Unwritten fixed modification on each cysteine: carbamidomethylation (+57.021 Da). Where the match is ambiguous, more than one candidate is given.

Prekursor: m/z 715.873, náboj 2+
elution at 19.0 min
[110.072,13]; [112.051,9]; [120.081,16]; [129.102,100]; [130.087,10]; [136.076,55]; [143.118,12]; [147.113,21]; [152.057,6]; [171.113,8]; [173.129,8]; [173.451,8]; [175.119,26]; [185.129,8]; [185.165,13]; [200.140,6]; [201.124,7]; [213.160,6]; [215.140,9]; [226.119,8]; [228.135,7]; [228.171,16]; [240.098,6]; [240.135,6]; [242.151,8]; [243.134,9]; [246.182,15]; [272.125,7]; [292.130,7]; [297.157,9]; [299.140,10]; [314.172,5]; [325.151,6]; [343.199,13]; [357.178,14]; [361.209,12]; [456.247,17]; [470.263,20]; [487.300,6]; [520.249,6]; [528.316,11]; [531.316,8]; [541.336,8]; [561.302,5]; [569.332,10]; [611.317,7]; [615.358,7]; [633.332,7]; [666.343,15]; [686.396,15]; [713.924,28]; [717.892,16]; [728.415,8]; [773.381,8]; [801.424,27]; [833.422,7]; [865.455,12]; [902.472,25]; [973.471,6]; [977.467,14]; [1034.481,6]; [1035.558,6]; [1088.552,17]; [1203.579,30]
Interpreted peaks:
y11 1203.579
y8 801.424
y1 175.119
y9 902.472
y10 1088.552
b2 228.171
y7 686.396
y12++ 666.343
b3 343.199
internal AAV 242.151
y6 615.358
y5 487.300
Best match: VKDWTDAQAAAVR
Conf.: high, 99%
Modifications: none | Molecular formula: C62H99N19O20 | Monoisotopic mass: 1429.7314 Da | Explained intensity: 24%

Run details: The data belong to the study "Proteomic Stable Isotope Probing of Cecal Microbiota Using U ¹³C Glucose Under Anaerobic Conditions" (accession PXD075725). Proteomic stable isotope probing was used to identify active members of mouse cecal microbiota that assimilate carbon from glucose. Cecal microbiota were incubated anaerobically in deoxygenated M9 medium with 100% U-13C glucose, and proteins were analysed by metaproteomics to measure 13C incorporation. Sample details: organism: mouse cecal microbiota; treatment: 100% U-13C glucose labelling; medium: deoxygenated M9 medium with 0.3 g/L sodium thioglycolate; setting: anaerobic incubation. Digestion: trypsin. How were the spectra acquired? On Orbitrap Fusion Lumos, using HCD.